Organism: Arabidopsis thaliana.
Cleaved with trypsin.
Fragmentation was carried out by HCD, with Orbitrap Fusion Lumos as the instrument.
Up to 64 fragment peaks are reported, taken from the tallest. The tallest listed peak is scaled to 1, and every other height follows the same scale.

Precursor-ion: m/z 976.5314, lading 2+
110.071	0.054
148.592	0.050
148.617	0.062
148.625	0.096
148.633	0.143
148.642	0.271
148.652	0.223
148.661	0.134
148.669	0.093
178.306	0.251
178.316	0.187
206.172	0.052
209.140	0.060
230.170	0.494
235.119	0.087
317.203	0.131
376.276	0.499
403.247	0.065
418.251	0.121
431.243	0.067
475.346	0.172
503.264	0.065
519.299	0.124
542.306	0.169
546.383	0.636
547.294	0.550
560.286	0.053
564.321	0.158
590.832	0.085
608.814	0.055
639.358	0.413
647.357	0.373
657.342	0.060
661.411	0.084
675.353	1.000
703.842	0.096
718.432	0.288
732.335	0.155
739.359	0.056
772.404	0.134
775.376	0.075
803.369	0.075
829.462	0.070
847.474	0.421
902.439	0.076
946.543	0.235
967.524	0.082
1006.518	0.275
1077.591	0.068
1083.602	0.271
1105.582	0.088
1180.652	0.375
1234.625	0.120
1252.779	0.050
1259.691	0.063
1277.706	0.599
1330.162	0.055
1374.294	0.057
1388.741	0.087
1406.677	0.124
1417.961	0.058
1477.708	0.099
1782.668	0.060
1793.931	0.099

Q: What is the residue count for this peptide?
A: 14 amino acid residues.

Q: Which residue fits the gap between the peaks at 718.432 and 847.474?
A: The peaks are 129.042 apart, matching glutamate (E) with residue mass 129.043.

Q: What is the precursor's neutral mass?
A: It is 1951.048 Da, since (m/z − 1.00728) × 2 gives that value.

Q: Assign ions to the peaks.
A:
376.276,y(1)
475.346,y(2)
546.383,y(3)
661.411,y(4)
718.432,y(5)
847.474,y(6)
946.543,y(7)
1083.602,y(8)
542.306,y(8)++
1180.652,y(9)
590.832,y(9)++
1277.706,y(10)
639.358,y(10)++
317.203,b(1)
418.251,b(2)
547.294,b(3)
675.353,b(4)
772.404,b(5)
1006.518,b(7)
1105.582,b(8)
1234.625,b(9)
1406.677,b(11)
703.842,b(11)++
1477.708,b(12)
739.359,b(12)++
829.462,y(6)-H2O
1259.691,y(10)-H2O
1388.741,y(11)-NH3
657.342,b(4)-H2O
608.814,b(9)-H2O++
519.299,a(3)
647.357,a(4)
1077.591,a(8)
967.524,precursor-H2O++
235.119,internal PH
431.243,internal PPHV
560.286,internal PPHVE
110.071,imm H
230.170,whole tag

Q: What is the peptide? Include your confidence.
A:
1. [TMT6plex]-STEQPPHVEGDAVK[TMT6plex] | confident

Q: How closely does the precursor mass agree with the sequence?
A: theoretical_mz=976.5281; error=+3.4 ppm.